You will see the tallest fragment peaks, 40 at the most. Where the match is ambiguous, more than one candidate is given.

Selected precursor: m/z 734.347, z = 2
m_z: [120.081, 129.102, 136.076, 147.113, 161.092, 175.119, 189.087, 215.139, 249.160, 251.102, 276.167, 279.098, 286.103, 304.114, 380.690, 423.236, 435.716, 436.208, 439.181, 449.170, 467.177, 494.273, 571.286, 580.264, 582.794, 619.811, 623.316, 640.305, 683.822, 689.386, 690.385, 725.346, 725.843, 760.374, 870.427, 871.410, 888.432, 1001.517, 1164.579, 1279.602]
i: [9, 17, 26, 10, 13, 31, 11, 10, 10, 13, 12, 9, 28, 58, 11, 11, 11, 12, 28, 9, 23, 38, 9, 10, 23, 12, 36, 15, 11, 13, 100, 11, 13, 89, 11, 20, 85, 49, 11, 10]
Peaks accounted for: {"175.119": "y1", "276.167": "y2", "423.236": "y3", "494.273": "y4", "623.316": "y5", "760.374": "y6", "380.690": "y6++", "888.432": "y7", "1001.517": "y8", "1164.579": "y9", "582.794": "y9++", "1279.602": "y10", "640.305": "y10++", "683.822": "y11++", "189.087": "b2", "304.114": "b3", "467.177": "b4", "580.264": "b5", "870.427": "y7-H2O", "871.410": "y7-NH3", "435.716": "y7-H2O++", "436.208": "y7-NH3++", "286.103": "b3-H2O", "449.170": "b4-H2O", "161.092": "a2", "439.181": "a4", "725.346": "precursor-H2O++", "251.102": "internal DY-CO", "279.098": "internal DY", "120.081": "imm. F", "136.076": "imm. Y", "725.843": "precursor-H2O++ 13C"}
Peptide: TSDYLQHEAFTR [0.99]
Modifications: none | Molecular formula: C64H94N18O22 | Calculated mass: 1466.6790 Da | Cleavages seen: 11 of 11

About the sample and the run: Proteolytic enzyme: trypsin. The peptide ions were fragmented by HCD; the mass spectrometer was Q Exactive HF.